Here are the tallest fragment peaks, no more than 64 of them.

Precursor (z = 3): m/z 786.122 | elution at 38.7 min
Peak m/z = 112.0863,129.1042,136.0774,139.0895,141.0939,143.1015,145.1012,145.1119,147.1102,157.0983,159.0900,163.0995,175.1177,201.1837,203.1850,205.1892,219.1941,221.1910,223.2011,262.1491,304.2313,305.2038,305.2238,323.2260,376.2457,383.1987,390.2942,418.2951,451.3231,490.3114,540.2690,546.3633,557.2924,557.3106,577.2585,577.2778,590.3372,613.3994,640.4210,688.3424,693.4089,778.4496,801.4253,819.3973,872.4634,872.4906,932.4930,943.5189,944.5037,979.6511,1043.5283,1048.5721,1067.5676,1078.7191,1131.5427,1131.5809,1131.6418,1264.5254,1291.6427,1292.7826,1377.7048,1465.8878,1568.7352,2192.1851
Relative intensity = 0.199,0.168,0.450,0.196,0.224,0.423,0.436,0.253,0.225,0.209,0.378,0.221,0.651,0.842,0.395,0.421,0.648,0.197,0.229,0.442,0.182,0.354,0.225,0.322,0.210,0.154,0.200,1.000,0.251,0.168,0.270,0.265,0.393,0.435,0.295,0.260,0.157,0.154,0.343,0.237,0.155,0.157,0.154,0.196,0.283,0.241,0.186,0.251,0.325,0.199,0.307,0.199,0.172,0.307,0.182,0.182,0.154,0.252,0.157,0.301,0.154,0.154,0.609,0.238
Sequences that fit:
#1 [+304.2054]-LK[+304.2054]EVFSTAALMPGVER (almost certain, 99%)
PTMs: an iTRAQ 8-plex tag on the N-terminus and an iTRAQ 8-plex tag on K2
Formula: C92[13C]14H178N26[15N]2O29S
Monoisotopic mass: 2355.3446 Da
Share of listed intensity explained: 27%
Cleavages seen: 10 of 15
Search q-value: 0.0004
From protein: Pseudouridine 5'-phosphatase (PUDP, A0ABI7VXN7)
Species: Felis catus
Measured neutral mass: 2355.344 Da
Residues the ladder does not order: K2-E3, S6-T7, P12-E15
Annotated peaks: 175.1177 (y1+); 557.3106 (y5+); 688.3424 (y6+); 801.4253 (y7+); 872.4634 (y8+); 943.5189 (y9+); 1131.5809 (y11+); 1377.7048 (y13+); 418.2951 (b1+); 979.6511 (b3+); 1078.7191 (b4+); 613.3994 (b5++); 540.2690 (y5-NH3+); 557.2924 (y11-H2O++); 390.2942 (a1+); 112.0863 (Imm-R-NH3)

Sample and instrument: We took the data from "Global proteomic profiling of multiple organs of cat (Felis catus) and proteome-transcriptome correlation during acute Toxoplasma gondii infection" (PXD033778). The sample derives from Felis catus. Conditions of this sample: time: 7 days post-infection. Proteins were digested with trypsin. Analysis was carried out on TripleTOF 5600.